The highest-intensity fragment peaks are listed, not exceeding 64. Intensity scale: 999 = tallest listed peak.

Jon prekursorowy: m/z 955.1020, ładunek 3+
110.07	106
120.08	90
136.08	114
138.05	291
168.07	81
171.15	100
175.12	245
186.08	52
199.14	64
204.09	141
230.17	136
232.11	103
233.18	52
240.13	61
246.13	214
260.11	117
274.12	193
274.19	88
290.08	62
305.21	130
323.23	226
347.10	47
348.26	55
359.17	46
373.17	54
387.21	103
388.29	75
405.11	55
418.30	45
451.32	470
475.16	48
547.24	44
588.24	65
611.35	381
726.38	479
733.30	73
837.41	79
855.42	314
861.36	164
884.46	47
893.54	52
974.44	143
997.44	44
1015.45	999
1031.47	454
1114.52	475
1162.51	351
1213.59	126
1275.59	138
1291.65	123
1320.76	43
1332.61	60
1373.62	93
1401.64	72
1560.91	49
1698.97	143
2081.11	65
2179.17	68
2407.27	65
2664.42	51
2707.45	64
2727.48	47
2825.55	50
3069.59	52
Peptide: C(cam)ILC(cam)GEQLGMLGSAC(cam)VVC(cam)EDC(cam)K(tmtpro) (confidence 0.99)
Elemental formula: C109[13C]7H196N30[15N]2O39S6
Calculated monoisotopic mass: 2862.2837 Da
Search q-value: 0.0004
Species: Rattus norvegicus
Measured neutral mass: 2862.284 Da
Matched peaks:
int. VV-CO 171.15
int. VV 199.14
int. C(cam)V-CO 232.11
a(2)+ 246.13
int. C(cam)V 260.11
b(2)+ 274.12
int. C(cam)E 290.08
tag ion 305.21
int. C(cam)GE 347.10
int. C(cam)VV 359.17
b(3)+ 387.21
int. C(cam)ED 405.11
y(1)+ 451.32
int. C(cam)GEQ 475.16
b(4)+ 547.24
y(2)+ 611.35
y(3)+ 726.38
b(6)+ 733.30
y(4)-H2O+ 837.41
y(4)+ 855.42
b(7)+ 861.36
b(8)+ 974.44
y(5)-H2O+ 997.44
y(5)+ 1015.45
b(9)+ 1031.47
y(6)+ 1114.52
b(10)+ 1162.51
y(7)+ 1213.59
b(11)+ 1275.59
b(12)+ 1332.61
y(8)+ 1373.62
b(13)-H2O+ 1401.64

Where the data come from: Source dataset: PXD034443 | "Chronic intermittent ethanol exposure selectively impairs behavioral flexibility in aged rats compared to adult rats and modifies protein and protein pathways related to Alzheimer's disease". The analysed material came from Rattus norvegicus. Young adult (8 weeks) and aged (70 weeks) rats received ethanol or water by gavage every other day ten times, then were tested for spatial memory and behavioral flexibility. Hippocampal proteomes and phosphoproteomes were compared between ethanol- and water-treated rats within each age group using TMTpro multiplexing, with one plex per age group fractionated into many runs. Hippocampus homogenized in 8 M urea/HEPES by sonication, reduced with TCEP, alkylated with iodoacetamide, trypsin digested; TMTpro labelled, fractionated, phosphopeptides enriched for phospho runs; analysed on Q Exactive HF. The sample: material: hippocampus; time: young adult (8 weeks old at start); tmt mix: ethanol gavage and water gavage rats; fraction: 19. The sample was digested using trypsin. Source instrument: Q Exactive HF.